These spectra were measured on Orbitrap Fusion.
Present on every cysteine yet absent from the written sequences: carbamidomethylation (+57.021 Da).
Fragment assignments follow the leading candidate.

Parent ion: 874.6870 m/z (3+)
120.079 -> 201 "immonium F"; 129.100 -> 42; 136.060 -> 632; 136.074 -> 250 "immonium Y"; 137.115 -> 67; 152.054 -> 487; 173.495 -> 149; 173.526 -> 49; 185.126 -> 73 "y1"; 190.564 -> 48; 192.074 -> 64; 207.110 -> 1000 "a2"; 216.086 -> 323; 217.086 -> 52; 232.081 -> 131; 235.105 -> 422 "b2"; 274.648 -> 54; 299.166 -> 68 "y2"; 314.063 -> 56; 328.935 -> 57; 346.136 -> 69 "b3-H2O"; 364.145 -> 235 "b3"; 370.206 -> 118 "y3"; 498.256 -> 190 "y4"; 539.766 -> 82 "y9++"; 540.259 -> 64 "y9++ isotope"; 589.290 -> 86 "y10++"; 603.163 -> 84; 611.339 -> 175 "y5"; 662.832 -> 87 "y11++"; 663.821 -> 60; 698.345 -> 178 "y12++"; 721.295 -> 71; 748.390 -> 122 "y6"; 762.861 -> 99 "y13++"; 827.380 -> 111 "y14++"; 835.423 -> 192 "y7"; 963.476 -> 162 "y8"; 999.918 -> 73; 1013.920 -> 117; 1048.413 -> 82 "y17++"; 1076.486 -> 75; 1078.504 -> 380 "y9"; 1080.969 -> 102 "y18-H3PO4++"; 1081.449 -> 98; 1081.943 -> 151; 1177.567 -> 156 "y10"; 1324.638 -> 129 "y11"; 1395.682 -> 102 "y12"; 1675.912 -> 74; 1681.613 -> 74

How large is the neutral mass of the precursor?
2621.039 Da, where the mass equals 3 times (m/z − 1.00728).

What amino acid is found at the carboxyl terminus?
R (arginine).

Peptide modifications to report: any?
Yes. Modification(s): phosphorylation on S5 and a heavy SILAC label on R21.

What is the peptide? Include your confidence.
SFEYS(ph)DCEEAFVDQSHLQANR(+10)
Confidence in the match: confident, 98%
Not ruled out: nothing close

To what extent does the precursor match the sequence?
The calculated value is m/z 874.6875, and the resulting error is -0.5 ppm.

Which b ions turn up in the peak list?
b2 and b3.

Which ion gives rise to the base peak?
The peak at m/z 207.110 belongs to a2, i.e. the first 2 residues (SF), charge 1+, minus CO.

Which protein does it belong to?
Zinc finger protein 121 (ZNF121, P58317), residues 87 to 107.